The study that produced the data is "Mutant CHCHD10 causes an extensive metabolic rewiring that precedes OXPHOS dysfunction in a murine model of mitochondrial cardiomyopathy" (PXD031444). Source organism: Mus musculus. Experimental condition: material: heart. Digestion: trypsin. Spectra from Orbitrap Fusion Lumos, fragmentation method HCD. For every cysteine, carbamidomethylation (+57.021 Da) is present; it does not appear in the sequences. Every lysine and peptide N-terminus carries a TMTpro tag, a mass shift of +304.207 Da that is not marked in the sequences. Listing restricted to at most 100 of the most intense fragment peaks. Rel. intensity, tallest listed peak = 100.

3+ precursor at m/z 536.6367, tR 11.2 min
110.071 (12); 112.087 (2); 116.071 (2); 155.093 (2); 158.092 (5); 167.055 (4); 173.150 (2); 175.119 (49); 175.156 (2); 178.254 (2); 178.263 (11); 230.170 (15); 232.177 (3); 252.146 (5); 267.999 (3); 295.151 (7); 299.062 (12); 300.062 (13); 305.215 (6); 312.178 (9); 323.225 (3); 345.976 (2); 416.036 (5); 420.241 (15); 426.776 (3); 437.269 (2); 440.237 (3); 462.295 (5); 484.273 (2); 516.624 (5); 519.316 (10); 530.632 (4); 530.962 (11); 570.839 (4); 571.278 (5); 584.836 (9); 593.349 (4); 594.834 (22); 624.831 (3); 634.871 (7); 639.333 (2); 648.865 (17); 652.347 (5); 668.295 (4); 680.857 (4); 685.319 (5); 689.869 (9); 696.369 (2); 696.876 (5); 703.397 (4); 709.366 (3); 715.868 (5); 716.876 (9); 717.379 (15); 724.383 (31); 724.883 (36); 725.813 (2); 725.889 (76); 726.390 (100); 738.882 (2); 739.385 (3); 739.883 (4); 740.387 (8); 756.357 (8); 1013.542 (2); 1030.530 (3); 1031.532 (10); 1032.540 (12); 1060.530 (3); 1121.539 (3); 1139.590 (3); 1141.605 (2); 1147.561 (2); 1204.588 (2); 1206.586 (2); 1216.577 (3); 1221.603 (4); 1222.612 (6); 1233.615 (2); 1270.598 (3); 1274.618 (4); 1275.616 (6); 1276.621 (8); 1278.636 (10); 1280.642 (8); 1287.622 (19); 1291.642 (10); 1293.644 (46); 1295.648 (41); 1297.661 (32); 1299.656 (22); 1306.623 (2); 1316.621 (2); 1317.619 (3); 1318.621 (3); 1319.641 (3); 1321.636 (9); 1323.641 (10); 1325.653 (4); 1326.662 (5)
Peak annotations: y1 +R (175.119), y2 +H (312.178), y3 +Q (440.237), y4 +M (571.278), y5 +N (685.319), y6 +A (756.357), y7++ +K (594.834), b1 +D (420.241), b2++ +K (426.776), b3++ +A (462.295), b4++ +N (519.316), b5++ +M (584.836), b6++ +Q (648.865), y1-NH3 (158.092), y2-NH3 (295.151), y5-NH3 (668.295), precursor-H2O+++ (530.632), precursor-NH3+++ (530.962), imm. H (110.071), imm. R-NH3 (112.087), cleaved tag (305.215)
What it could be:
- DKANMQHR (99%)
Modified residues: only the fixed ones
Molecular formula: C55[13C]14H116N18[15N]4O19S
Share of listed intensity explained: 22%